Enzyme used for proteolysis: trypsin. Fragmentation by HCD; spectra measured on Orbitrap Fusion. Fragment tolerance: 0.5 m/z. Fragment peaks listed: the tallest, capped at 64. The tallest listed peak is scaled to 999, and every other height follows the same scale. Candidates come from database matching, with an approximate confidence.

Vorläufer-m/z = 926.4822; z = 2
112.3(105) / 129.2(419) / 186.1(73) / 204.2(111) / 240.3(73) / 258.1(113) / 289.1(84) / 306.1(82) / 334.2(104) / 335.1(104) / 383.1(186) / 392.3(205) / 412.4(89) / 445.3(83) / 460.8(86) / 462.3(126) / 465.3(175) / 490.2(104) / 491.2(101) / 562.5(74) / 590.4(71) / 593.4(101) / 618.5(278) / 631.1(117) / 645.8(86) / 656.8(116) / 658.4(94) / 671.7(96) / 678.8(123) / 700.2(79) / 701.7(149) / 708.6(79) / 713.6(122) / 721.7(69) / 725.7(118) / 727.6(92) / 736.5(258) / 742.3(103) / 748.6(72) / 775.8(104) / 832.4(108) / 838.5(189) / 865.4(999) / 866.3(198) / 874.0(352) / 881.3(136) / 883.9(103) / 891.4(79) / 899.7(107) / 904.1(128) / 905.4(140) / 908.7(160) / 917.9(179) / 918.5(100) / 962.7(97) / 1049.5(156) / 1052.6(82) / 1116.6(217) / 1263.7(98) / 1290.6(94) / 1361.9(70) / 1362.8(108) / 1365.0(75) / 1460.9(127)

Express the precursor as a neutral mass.
1850.950 Da, found by subtracting 1.00728 from the m/z and multiplying the difference by 2.

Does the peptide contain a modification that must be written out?
Modifications to report: none.

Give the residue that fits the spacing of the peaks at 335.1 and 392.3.
Measured gap 57.2 versus residue mass 57.0: a match to glycine (G).

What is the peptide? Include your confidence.
1. TRAFIFPGQGSQAVGMGK (confidence 0.99)

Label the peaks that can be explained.
y1-18 (129.2); b6 (736.5); y12 (1116.6); y4 (392.3); precursor-18(2+) (917.9); b14 (1460.9); b2 (258.1); y2 (204.2); y3 (335.1); y13 (1263.7); y10 (962.7); b12 (1290.6); a6 (708.6); y6 (562.5); y2-18 (186.1); b2-18 (240.3); b13 (1361.9)

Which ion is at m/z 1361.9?
m/z 1361.9 is assigned as b13, that is, the first 13 residues (TRAFIFPGQGSQA), charge 1+.

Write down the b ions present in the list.
b2, b6, b12, b13 and b14.

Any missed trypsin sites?
Uncut after R2; total 1.

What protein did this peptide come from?
Malonyl CoA-acyl carrier protein transacylase (fabD, A0AAX3WK24), residues 2 to 19.